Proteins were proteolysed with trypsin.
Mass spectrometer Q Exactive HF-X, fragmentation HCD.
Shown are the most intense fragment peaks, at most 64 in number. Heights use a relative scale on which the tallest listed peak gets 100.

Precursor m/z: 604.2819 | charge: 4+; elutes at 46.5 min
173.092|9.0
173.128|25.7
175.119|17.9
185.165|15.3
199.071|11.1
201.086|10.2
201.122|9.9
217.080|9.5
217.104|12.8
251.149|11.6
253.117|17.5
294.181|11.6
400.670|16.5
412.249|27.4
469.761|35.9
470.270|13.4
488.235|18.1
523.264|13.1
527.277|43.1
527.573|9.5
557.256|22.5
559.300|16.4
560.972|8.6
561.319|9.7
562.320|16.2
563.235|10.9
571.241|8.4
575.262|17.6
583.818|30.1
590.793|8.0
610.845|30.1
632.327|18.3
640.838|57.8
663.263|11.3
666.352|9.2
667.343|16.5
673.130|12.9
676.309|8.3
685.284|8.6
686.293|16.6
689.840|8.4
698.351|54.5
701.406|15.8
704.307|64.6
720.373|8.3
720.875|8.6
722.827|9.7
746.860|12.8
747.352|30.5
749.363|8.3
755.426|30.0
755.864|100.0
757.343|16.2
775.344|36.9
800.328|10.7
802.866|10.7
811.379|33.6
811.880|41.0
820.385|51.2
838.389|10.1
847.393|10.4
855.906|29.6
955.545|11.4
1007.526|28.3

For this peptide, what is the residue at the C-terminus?
Arginine, symbol R.

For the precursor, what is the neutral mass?
2413.098 Da, from (m/z − 1.00728) × 4.

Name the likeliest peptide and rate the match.
KETESEAEDDNLDDLERHLR (high, 99%)

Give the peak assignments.
173.092 int(EA-28), 175.119 y1, 199.071 int(ES-18), 201.086 int(EA), 217.080 int(ES), 251.149 int(HL), 412.249 y6^2, 469.761 y7^2, 488.235 b4, 527.277 y8^2, 557.256 b5-18, 575.262 b5, 583.818 y9^2, 632.327 y10-17^2, 640.838 y10^2, 676.309 a6, 686.293 b6-18, 689.840 y11-17^2, 698.351 y11^2, 704.307 b6, 746.860 y12-18^2, 747.352 y12-17^2, 755.864 y12^2, 757.343 b7-18, 775.344 b7, 811.379 y13-18^2, 811.880 y13-17^2, 820.385 y13^2, 847.393 y14-17^2, 855.906 y14^2

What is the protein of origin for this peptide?
Serine/arginine repetitive matrix protein 1 (Srrm1, Q52KI8), residues 911 to 930.